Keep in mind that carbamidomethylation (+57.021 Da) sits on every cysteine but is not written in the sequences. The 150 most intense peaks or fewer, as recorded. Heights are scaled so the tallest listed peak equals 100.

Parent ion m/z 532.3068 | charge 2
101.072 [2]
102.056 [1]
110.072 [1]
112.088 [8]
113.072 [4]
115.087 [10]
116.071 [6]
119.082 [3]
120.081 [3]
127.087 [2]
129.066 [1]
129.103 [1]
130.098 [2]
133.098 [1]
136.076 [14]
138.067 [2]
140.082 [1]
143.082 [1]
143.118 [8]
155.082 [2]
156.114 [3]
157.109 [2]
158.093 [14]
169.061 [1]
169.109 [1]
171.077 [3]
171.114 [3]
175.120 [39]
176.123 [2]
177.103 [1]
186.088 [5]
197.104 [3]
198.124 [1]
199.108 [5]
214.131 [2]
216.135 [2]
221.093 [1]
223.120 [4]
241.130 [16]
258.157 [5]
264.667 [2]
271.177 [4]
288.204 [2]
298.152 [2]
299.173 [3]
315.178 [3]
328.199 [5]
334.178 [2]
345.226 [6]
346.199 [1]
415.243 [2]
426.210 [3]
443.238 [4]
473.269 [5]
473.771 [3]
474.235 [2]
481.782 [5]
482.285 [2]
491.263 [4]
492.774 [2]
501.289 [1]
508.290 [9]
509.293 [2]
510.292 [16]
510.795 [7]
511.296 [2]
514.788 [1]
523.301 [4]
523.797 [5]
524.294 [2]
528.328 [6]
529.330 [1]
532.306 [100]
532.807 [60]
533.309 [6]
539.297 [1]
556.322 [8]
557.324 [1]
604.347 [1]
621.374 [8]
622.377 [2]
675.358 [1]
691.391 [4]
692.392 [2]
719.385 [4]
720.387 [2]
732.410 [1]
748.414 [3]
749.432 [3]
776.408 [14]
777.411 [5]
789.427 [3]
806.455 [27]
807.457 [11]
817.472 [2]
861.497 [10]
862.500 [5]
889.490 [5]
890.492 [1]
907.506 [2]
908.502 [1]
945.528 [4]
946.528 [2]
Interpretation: TRGQLYGLR
Estimated probability: 99%
Calculated mass: 1062.5934 Da
Error: +5.3 ppm
Share of listed intensity explained: 82%
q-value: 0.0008
From protein: Cartilage intermediate layer protein 2 (CILP2, Q8IUL8)
Observed mass: 1062.599 Da
Order not shown by the fragments: none
Peak assignments:
m/z 101.072: immonium Q
m/z 112.088: immonium R-NH3
m/z 136.076: immonium Y
m/z 143.118: internal-GL-CO
m/z 157.109: y1-H2O
m/z 158.093: y1-NH3
m/z 171.114: internal-GL
m/z 175.120: y1
m/z 176.123: y1 M+1
m/z 186.088: internal-GQ
m/z 214.131: internal-RG
m/z 221.093: internal-YG
m/z 241.130: b2-NH3
m/z 258.157: b2
m/z 271.177: y2-NH3
m/z 288.204: y2
m/z 298.152: b3-NH3
m/z 299.173: internal-GQL
m/z 315.178: b3
m/z 328.199: y3-NH3
m/z 334.178: internal-LYG
m/z 345.226: y3
m/z 415.243: a4
m/z 426.210: b4-NH3
m/z 443.238: b4
m/z 473.269: y8-NH3++
m/z 473.771: y8-NH3++ M+1
m/z 481.782: y8++
m/z 482.285: y8++ M+1
m/z 491.263: y4-NH3
m/z 508.290: y4
m/z 509.293: y4 M+1
m/z 523.301: parent-H2O++
m/z 523.797: parent-NH3++
m/z 524.294: parent-NH3++ M+1
m/z 528.328: a5
m/z 529.330: a5 M+1
m/z 532.306: parent++
m/z 532.807: parent++ M+1
m/z 533.309: parent++ M+2
m/z 539.297: b5-NH3
m/z 556.322: b5
m/z 557.324: b5 M+1
m/z 604.347: y5-NH3
m/z 621.374: y5
m/z 622.377: y5 M+1
m/z 691.391: a6
m/z 692.392: a6 M+1
m/z 719.385: b6
m/z 720.387: b6 M+1
m/z 732.410: y6-NH3
m/z 748.414: a7
m/z 749.432: y6
m/z 776.408: b7
m/z 777.411: b7 M+1
m/z 789.427: y7-NH3
m/z 806.455: y7
m/z 807.457: y7 M+1
m/z 861.497: a8
m/z 862.500: a8 M+1
m/z 889.490: b8
m/z 890.492: b8 M+1
m/z 945.528: y8-NH3
m/z 946.528: y8-NH3 M+1

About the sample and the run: The sample material stems from Homo sapiens. Sample conditions: material: articular cartilage; extract: superficial zone. The protease here was trypsin. The instrument in this experiment was Q Exactive.